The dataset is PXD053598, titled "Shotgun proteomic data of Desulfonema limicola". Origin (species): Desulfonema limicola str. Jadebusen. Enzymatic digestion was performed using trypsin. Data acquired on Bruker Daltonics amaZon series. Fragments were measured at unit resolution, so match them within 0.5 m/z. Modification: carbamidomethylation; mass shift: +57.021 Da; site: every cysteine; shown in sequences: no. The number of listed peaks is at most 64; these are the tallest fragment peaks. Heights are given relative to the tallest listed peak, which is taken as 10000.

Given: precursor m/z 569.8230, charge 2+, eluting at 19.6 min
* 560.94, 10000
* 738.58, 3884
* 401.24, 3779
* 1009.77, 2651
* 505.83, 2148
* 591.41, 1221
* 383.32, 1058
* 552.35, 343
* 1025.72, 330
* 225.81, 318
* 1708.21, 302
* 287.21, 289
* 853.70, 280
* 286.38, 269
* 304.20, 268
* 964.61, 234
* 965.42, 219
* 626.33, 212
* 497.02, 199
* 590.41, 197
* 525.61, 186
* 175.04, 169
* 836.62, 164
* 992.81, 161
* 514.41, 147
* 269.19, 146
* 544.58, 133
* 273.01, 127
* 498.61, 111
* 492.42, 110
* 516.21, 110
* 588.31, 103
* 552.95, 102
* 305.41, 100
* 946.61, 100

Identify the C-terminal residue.
R, arginine.

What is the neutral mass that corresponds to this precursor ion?
Subtract 1.00728 from the m/z and multiply the result by 2: 1137.631 Da.

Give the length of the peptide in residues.
It contains 9 residues.

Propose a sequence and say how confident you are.
ERDPKPIQR
Estimated confidence: 99%
Runners-up: none close

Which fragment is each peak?
y6+	738.58
y7+ +D	853.70
y8+ +R	1009.77
b3+ +ERD	401.24
b5+ +PK	626.33
b8+ +PIQ	964.61
b2-NH3+	269.19
b3-H2O+	383.32
b8-H2O+	946.61
parent-H2O++	560.94

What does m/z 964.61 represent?
Peak m/z 964.61 -> b8+: the first 8 residues (ERDPKPIQ), charge 1+.

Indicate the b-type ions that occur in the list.
b3, b5 and b8.

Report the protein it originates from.
Pterin-binding domain-containing protein (dnl_32590, A0A975B947), residues 36 to 44.

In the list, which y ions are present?
y6, y7 and y8.